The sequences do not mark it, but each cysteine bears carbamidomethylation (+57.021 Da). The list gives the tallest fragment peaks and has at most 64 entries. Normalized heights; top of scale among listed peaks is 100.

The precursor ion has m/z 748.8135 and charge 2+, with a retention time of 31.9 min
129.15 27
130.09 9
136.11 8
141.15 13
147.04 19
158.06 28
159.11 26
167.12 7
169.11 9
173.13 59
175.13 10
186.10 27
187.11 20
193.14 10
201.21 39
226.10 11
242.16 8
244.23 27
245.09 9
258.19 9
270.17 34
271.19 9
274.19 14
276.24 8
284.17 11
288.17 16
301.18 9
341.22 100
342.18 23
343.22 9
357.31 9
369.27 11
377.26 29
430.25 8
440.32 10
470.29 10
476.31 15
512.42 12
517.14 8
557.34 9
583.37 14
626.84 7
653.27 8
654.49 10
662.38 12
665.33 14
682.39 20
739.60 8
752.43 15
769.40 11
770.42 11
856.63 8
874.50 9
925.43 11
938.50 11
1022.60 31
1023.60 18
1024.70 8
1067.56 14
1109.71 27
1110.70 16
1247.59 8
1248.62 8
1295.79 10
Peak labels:
m/z 147.04: y1
m/z 276.24: y2
m/z 377.26: y3
m/z 476.31: y4
m/z 662.38: y5
m/z 938.50: y7
m/z 1067.56: y8
m/z 186.10: b2
m/z 301.18: b3
m/z 430.25: b4
m/z 129.15: y1-H2O
m/z 258.19: y2-H2O
m/z 169.11: b2-NH3
m/z 284.17: b3-NH3
m/z 158.06: a2
m/z 159.11: imm W
Assignment: NADEEEM(ox)WVTEK
Probability: 99%
Close rivals: -
Theoretical neutral mass: 1495.6137 Da
Share of listed intensity explained: 25%
Backbone bonds with an ion: 9 of 11
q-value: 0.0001
Precursor neutral mass: 1495.612 Da
Residues whose order the peaks leave open: N1-A2, E6-M7

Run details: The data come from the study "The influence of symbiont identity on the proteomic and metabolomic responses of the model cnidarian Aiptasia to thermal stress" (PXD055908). Sample organism: Exaiptasia diaphana. Proteolytic enzyme: trypsin. The instrument in this experiment was Orbitrap Fusion Lumos; ions were fragmented by HCD. Fragments were measured at unit resolution, so match them within 0.5 m/z.